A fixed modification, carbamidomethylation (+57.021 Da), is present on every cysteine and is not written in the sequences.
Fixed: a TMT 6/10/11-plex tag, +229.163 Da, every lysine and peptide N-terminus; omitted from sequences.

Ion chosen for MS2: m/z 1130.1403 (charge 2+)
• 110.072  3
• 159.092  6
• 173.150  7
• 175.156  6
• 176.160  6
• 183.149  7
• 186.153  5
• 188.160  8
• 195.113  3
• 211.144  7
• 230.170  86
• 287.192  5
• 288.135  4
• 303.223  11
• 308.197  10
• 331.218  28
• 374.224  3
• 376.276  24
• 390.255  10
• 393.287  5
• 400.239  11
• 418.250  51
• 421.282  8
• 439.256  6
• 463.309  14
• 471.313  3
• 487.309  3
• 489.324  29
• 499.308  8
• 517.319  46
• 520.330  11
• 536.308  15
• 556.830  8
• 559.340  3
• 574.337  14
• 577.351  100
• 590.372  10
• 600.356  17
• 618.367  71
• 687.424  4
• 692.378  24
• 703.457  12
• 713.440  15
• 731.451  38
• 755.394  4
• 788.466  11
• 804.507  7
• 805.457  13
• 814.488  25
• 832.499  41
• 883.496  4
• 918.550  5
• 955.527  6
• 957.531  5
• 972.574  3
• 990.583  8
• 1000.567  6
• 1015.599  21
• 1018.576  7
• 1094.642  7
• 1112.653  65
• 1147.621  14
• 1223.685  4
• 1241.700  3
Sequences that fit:
* TSVTLTWEPPLLDGGSK 0.99
Elemental formula: C97[13C]8H169N21[15N]2O31
Monoisotopic mass: 2258.2564 Da
Precursor mass error: +4.3 ppm
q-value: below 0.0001
Protein: Titin (Ttn, A2ASS6)
Taxon: Mus musculus
Precursor neutral mass: 2258.266 Da
Identified fragments:
W immonium 159.092
internal-PL-CO 183.149
internal-PP 195.113
internal-PL 211.144
intact tag 230.170
internal-TW 288.135
a1 303.223
internal-PPL 308.197
b1 331.218
y1 376.276
a2 390.255
b2-H2O 400.239
b2 418.250
internal-PPLL 421.282
internal-PLLD 439.256
y2 463.309
a3 489.324
b3-H2O 499.308
b3 517.319
y3 520.330
internal-PPLLD 536.308
y9(2+) 556.830
y4-H2O 559.340
y4 577.351
a4 590.372
b4-H2O 600.356
b4 618.367
y5 692.378
a5 703.457
b5-H2O 713.440
b5 731.451
a6 804.507
y6 805.457
b6-H2O 814.488
b6 832.499
y7 918.550
a7 990.583
b7-H2O 1000.567
y8 1015.599
b7 1018.576
y9-H2O 1094.642
y9 1112.653
b8 1147.621
y10-H2O 1223.685
y10 1241.700

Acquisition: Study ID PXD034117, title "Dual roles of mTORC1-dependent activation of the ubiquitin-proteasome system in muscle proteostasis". The specimen is from Mus musculus. Experimental condition: material: skeletal muscle. enzyme=trypsin. Mass spectrometer used: Q Exactive HF.